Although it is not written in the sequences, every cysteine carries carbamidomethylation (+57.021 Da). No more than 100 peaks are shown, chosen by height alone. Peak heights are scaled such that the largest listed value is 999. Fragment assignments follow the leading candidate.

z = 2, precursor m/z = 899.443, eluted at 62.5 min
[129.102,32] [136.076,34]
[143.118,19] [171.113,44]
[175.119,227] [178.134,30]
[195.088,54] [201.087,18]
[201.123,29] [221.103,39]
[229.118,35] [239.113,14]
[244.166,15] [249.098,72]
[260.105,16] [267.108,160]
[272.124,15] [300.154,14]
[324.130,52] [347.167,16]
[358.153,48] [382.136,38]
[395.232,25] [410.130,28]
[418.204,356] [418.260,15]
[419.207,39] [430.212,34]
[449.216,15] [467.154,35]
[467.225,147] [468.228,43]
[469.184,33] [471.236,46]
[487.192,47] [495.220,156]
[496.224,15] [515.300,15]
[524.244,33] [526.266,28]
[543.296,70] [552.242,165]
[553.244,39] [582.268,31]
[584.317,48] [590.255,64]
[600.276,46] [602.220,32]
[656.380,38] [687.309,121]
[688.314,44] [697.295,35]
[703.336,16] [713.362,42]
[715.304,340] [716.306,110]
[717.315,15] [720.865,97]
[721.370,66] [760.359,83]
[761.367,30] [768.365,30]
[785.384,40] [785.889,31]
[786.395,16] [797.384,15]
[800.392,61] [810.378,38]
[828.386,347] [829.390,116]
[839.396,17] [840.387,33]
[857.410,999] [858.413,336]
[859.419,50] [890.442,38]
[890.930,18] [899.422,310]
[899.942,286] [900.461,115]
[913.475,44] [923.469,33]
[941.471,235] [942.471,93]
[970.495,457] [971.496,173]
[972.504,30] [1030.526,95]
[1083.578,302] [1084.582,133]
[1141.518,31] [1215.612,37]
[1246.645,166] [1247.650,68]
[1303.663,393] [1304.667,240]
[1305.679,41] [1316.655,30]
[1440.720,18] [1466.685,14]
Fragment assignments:
m/z 857.410: y9
m/z 970.495: y10
m/z 1303.663: y13
m/z 418.204: y4
m/z 828.386: b7
m/z 715.304: b6
m/z 858.413: y9 iso1
m/z 1083.578: y11
m/z 1304.667: y13 iso1
m/z 941.471: b8
m/z 175.119: y1
m/z 971.496: y10 iso1
m/z 1246.645: y12
m/z 552.242: b5
m/z 267.108: int EH
m/z 495.220: b4
m/z 467.225: a4
m/z 1084.582: y11 iso1
m/z 687.309: a6
m/z 829.390: b7 iso1
m/z 716.306: b6 iso1
m/z 720.865: y14²⁺
m/z 942.471: b8 iso1
m/z 760.359: y8
m/z 249.098: int EH-H2O
m/z 1247.650: y12 iso1
m/z 721.370: y14²⁺ iso1
m/z 590.255: y6
m/z 800.392: a7
m/z 195.088: int HG
m/z 324.130: int EHG
m/z 859.419: y9 iso2
m/z 358.153: int HGY
m/z 487.192: int EHGY
m/z 471.236: b8²⁺
m/z 171.113: int GL
m/z 688.314: a6 iso1
m/z 913.475: a8
m/z 468.228: a4 iso1
m/z 1305.679: y13 iso2
m/z 785.384: y15²⁺
m/z 419.207: y4 iso1
m/z 553.244: b5 iso1
m/z 890.442: precursor-H2O²⁺
m/z 382.136: int DEH
m/z 810.378: b7-H2O
m/z 229.118: b2
m/z 697.295: b6-H2O
m/z 136.076: immonium Y
m/z 524.244: a5
m/z 840.387: y9-NH3
m/z 923.469: b8-H2O
m/z 785.889: y15²⁺ iso1
m/z 761.367: y8 iso1
m/z 972.504: y10 iso2
m/z 201.123: a2
m/z 143.118: int GL-CO
m/z 890.930: precursor-NH3²⁺
m/z 1440.720: y14
m/z 839.396: y9-H2O
m/z 703.336: y7
m/z 347.167: y3
m/z 786.395: y15²⁺ iso2
m/z 496.224: b4 iso1
m/z 717.315: b6 iso2
m/z 239.113: int EH-CO
Rank 1: LDEHGYILPGLGDAGDR
Confidence in the match: 99%
Next best: nothing close
Modified residues: none
Monoisotopic mass: 1796.8693 Da
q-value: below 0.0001
Neutral mass: 1796.871 Da

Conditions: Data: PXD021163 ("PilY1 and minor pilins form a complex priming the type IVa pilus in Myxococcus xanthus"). Origin (species): Myxococcus xanthus DK 1622. For digestion, trypsin was used. Measured on Q Exactive.